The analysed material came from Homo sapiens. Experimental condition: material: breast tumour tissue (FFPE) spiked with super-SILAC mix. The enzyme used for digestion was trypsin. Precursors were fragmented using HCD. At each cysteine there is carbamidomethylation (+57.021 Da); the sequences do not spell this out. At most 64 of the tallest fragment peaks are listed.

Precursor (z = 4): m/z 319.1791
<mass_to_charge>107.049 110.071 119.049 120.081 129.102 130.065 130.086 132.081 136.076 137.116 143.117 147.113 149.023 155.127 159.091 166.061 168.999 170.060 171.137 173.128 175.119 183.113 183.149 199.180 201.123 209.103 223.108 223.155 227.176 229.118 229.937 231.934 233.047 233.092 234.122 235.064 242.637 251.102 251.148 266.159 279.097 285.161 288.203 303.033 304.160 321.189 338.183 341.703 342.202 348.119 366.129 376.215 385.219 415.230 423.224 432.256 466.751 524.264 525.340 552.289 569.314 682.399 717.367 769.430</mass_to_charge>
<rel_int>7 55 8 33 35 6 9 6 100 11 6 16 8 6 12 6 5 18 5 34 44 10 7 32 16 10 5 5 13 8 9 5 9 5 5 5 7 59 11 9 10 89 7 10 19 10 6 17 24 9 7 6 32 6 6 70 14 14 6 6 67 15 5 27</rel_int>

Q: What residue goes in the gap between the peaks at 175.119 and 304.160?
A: Between the peaks lies a gap of 129.041, matching glutamate (E), for which the residue mass is 129.043.

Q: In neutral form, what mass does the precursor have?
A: Applying (m/z − 1.00728) × 4 yields 1272.687 Da.

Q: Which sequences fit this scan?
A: LLDYSLHKER
Match confidence: 99%

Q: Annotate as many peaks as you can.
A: 110.071 (Imm-H); 136.076 (Imm-Y); 173.128 (internal SL-CO); 175.119 (y1+); 183.113 (internal SL-H2O); 199.180 (a2+); 201.123 (internal SL); 223.108 (internal YS-CO); 223.155 (internal LH-CO); 227.176 (b2+); 229.118 (internal LD); 233.092 (internal YS-H2O); 251.102 (internal YS); 251.148 (internal LH); 266.159 (internal HK); 279.097 (internal DY); 285.161 (y4++); 304.160 (y2+); 338.183 (internal SLH); 341.703 (y5++); 342.202 (b3+); 348.119 (internal DYS-H2O); 366.129 (internal DYS); 376.215 (y6-H2O++); 385.219 (y6++); 415.230 (y3-NH3+); 432.256 (y3+); 466.751 (y7++); 524.264 (y8++); 552.289 (y4-NH3+); 569.314 (y4+); 682.399 (y5+); 769.430 (y6+)

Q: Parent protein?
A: Protein canopy homolog 3 (CNPY3, Q9BT09), residues 107 to 116.

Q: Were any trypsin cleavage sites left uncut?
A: Total missed: 1 (after K8).

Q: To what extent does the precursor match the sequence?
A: By calculation the m/z is 319.1779, which means an error of +3.6 ppm.

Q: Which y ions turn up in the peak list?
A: y1, y2, y3, y4, y5, y6, y7 and y8.